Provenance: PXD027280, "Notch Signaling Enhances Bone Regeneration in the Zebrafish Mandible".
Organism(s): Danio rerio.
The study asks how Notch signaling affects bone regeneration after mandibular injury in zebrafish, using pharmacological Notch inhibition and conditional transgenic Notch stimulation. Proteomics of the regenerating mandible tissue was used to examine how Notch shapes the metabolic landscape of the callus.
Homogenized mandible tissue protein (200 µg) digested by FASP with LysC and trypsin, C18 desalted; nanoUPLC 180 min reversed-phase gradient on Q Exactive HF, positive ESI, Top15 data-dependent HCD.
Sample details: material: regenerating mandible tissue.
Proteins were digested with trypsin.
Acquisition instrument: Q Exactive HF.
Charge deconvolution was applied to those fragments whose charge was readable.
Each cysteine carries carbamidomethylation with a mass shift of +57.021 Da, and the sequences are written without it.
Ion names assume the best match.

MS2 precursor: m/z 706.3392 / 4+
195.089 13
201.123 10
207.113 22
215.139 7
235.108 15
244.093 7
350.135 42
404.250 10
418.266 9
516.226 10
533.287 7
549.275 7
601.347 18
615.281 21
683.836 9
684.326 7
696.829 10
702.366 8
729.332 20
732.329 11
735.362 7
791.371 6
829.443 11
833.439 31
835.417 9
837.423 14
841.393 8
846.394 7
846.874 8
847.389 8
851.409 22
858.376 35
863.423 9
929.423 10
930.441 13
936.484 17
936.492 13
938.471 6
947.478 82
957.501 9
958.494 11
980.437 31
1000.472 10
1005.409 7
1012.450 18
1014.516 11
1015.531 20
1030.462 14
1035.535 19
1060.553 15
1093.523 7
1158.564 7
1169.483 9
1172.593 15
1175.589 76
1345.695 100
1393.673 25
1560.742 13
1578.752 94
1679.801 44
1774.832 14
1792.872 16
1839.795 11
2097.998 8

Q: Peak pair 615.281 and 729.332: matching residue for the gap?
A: Gap: 114.051 | Match: asparagine (N) | Residue mass: 114.043

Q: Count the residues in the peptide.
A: A total of 28 residues.

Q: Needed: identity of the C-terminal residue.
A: Lysine (K).

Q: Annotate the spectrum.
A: y4 = 404.250, y9 = 851.409, y11 = 1035.535, y12 = 1172.593, y14^2+ = 683.836, y16 = 1578.752, y17 = 1679.801, y18 = 1792.872, y19^2+ = 947.478, b2 = 195.089, b5 = 516.226, b6 = 615.281, b7 = 729.332, b8 = 858.376, b9 = 929.423, b10 = 1030.462, y16-H2O = 1560.742, y19-H2O^2+ = 938.471, b10-H2O = 1012.450

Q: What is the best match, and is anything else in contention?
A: GHSSFVNEATLTPDGHHAISASSDGTVK, 0.99